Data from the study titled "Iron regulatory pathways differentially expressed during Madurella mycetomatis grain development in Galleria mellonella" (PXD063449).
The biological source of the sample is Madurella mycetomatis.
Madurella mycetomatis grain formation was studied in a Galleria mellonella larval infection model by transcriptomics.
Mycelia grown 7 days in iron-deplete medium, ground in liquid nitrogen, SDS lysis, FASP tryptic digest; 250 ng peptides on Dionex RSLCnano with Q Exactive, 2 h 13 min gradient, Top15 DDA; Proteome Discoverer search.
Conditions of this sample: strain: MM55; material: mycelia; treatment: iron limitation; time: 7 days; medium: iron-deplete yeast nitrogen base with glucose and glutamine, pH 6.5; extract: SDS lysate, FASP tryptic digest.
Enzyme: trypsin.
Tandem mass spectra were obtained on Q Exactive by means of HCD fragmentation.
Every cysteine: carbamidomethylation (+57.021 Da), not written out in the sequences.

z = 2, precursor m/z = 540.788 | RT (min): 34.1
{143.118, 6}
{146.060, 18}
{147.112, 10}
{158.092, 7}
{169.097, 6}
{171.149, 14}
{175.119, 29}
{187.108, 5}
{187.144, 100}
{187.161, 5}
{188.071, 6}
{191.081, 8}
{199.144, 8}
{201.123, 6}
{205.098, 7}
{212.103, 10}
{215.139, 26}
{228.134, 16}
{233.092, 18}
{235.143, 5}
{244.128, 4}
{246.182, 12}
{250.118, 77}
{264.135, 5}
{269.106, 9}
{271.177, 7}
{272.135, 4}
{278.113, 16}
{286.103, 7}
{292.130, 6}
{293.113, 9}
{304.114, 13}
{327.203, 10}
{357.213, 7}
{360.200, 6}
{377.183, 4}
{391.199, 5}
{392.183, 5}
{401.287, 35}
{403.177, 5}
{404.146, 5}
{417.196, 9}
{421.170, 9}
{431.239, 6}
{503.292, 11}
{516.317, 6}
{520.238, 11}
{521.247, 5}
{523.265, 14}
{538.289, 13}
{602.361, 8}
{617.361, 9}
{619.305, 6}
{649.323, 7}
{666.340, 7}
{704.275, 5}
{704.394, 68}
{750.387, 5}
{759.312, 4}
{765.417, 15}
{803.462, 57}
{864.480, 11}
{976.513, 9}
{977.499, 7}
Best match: NYVSTDIIR
Est. probability: 99%
Monoisotopic mass: 1079.5611 Da; Share of listed intensity explained: 40%; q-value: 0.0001; From protein: cysteine--tRNA ligase (MMYC01_204972, A0A175VYJ3); Location: 69-77; Species: Madurella mycetomatis
Peak assignments:
158.092  y1-NH3
175.119  y1
250.118  a2
271.177  y2-NH3
278.113  b2
286.103  internal STD-H2O
304.114  internal STD
377.183  b3
401.287  y3
417.196  internal STDI
516.317  y4
617.361  y5
704.394  y6
803.462  y7